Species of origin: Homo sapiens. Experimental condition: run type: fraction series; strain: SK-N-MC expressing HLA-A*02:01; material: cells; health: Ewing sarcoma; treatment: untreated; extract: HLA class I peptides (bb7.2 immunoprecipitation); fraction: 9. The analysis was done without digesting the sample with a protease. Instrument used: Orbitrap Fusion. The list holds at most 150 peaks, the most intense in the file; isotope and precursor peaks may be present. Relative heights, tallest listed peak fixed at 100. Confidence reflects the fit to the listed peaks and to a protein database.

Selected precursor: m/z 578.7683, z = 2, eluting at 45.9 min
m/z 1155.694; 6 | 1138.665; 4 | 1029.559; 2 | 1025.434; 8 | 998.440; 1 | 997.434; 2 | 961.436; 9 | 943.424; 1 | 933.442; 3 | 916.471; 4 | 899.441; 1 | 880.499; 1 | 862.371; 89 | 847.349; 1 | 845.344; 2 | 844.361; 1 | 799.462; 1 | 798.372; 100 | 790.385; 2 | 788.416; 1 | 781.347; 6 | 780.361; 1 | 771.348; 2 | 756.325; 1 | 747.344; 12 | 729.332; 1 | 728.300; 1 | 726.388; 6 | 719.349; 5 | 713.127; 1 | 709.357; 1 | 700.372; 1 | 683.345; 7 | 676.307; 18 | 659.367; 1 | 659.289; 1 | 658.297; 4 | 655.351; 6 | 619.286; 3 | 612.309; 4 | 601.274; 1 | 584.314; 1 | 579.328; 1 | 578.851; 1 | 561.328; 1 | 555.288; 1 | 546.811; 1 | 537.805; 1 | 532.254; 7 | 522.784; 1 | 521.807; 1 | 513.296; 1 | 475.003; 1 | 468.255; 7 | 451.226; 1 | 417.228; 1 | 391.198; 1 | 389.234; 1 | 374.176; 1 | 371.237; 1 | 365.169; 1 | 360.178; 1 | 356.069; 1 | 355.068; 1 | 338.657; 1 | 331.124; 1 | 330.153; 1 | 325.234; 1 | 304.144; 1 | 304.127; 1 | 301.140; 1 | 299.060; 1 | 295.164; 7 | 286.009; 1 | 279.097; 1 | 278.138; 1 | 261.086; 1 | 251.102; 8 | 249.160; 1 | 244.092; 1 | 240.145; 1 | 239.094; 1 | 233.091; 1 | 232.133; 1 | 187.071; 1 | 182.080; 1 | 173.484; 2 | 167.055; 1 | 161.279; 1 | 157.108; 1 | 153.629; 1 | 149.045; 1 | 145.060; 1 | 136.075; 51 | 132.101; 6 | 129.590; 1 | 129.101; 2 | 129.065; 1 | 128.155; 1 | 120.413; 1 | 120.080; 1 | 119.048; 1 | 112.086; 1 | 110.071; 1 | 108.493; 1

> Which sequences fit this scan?
RM(ox)LDSGADYL
Probability: 99%
Next best: none

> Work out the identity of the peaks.
mz,ion
798.37,b8-CH4SO
862.37,b8
136.08,Imm-Y
676.31,b6
747.34,b7
961.44,b9-CH4SO
1025.43,b9
251.10,internal-DY-CO
683.35,b7-CH4SO
532.25,b4
468.26,b4-CH4SO
295.16,y2
132.10,y1
719.35,a7
658.30,b6-H2O
612.31,b6-CH4SO
619.29,b5
997.43,a9
845.34,b8-NH3
331.12,internal-DSGA
279.10,internal-DY
844.36,b8-H2O
729.33,b7-H2O
417.23,b3
187.07,internal-AD
555.29,b5-CH4SO
244.09,internal-GAD
374.18,b7^2+
389.23,a3
338.66,b6^2+
601.27,b5-H2O
304.14,b2
129.07,internal-GA
365.17,b7-H2O^2+
301.14,b5-H2O^2+
145.06,internal-SG
998.44,a9 isotope
240.15,b2-CH4SO
112.09,Imm-R-NH3

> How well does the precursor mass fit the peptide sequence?
By calculation the m/z is 578.7688, which means an error of -0.8 ppm.

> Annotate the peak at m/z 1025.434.
That's b9 at m/z 1025.434, in other words the first 9 residues (RMLDSGADY), charge 1+.

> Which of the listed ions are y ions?
y1 and y2.

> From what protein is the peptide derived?
Ribulose-phosphate 3-epimerase (RPE, Q96AT9), residues 25 to 34.